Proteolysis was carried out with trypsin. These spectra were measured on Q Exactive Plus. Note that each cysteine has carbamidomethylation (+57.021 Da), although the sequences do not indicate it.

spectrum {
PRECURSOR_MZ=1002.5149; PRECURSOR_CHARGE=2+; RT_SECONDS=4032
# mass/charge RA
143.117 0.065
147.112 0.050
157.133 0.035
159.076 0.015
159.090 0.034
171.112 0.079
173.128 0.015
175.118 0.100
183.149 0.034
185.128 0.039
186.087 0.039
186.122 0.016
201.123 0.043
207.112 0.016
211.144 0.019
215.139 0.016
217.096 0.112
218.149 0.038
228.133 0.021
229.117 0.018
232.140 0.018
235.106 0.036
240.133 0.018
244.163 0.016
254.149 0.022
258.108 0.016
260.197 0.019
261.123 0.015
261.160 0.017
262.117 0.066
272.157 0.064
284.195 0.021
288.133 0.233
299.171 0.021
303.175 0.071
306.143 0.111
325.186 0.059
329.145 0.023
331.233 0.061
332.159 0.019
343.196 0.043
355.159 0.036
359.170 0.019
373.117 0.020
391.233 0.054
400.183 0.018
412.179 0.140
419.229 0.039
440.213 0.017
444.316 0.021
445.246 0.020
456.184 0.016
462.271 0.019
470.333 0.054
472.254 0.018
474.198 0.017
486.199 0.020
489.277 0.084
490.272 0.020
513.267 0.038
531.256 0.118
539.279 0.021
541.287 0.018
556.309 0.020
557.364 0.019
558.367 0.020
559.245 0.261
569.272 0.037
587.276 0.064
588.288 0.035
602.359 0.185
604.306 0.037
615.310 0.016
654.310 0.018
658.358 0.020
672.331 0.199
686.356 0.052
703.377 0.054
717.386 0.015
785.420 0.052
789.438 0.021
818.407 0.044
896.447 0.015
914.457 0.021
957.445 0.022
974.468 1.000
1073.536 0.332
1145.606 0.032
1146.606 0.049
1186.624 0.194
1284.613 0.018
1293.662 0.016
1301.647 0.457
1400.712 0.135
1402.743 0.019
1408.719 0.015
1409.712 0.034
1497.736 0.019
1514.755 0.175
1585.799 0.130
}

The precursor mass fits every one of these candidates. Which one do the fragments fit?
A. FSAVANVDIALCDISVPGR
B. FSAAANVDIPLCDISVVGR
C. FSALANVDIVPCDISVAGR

Option C. Matched b and y ions stand at 4 for A, 4 for B and 19 for C.

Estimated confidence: almost certain
Peak labels: 175.118 [y_1]; 232.140 [y_2]; 303.175 [y_3]; 489.277 [y_5]; 602.359 [y_6]; 717.386 [y_7]; 974.468 [y_9]; 1073.536 [y_10]; 1186.624 [y_11]; 1301.647 [y_12]; 1400.712 [y_13]; 1514.755 [y_14]; 1585.799 [y_15]; 235.106 [b_2]; 306.143 [b_3]; 419.229 [b_4]; 604.306 [b_6]; 703.377 [b_7]; 818.407 [b_8]; 957.445 [y_9-NH3]; 1284.613 [y_12-NH3]; 217.096 [b_2-H2O]; 288.133 [b_3-H2O]; 472.254 [b_5-H2O]; 587.276 [b_6-NH3]; 686.356 [b_7-NH3]; 914.457 [b_9-NH3]; 1497.736 [b_14-H2O]; 207.112 [a_2]; 391.233 [a_4]; 143.117 [VA-CO internal]; 157.133 [AL-CO internal]; 159.076 [SA internal]; 171.112 [VA internal]; 173.128 [IS-CO internal]; 185.128 [AL internal]; 186.087 [AN internal]; 201.123 [IS internal]; 228.133 [VAG internal]; 229.117 [DI internal]; 254.149 [SAL-H2O internal]; 272.157 [SAL internal]; 299.171 [LAN internal]; 329.145 [NVD internal]; 343.196 [SALA internal]; 373.117 [PCD internal]; 400.183 [ANVD internal]; 486.199 [PCDI internal]